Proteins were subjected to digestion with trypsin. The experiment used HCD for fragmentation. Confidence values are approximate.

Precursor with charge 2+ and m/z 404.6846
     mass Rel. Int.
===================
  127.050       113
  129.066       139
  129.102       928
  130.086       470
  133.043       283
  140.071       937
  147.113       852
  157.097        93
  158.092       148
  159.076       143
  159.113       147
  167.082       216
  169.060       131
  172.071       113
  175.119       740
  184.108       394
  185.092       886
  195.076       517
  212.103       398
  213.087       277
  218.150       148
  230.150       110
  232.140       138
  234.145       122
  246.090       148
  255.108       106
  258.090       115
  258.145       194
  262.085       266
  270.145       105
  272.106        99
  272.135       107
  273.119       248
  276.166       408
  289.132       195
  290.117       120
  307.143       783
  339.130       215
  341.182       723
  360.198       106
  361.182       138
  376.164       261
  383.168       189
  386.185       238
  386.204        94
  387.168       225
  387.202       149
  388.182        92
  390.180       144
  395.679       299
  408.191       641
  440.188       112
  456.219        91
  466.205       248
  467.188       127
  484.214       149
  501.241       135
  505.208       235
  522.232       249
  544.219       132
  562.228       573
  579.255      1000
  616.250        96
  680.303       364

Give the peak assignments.
  129.102 y1-H2O
  130.086 y1-NH3
  133.043 imm(C(cam))
  147.113 y1
  212.103 b2-H2O
  213.087 b2-NH3
  255.108 internal-TGN-H2O
  273.119 internal-TGN
  289.132 y2-H2O
  290.117 y2-NH3
  307.143 y2
  383.168 b4-H2O
  390.180 y3-H2O
  395.679 precursor-H2O++
  408.191 y3
  484.214 b5-H2O
  505.208 y4-NH3
  522.232 y4
  562.228 y5-NH3
  579.255 y5
  680.303 y6

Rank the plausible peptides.
* QTGNTC(+57.02)K, very high, 99%

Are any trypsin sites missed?
No missed sites.

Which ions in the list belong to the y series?
y1, y2, y3, y4, y5 and y6.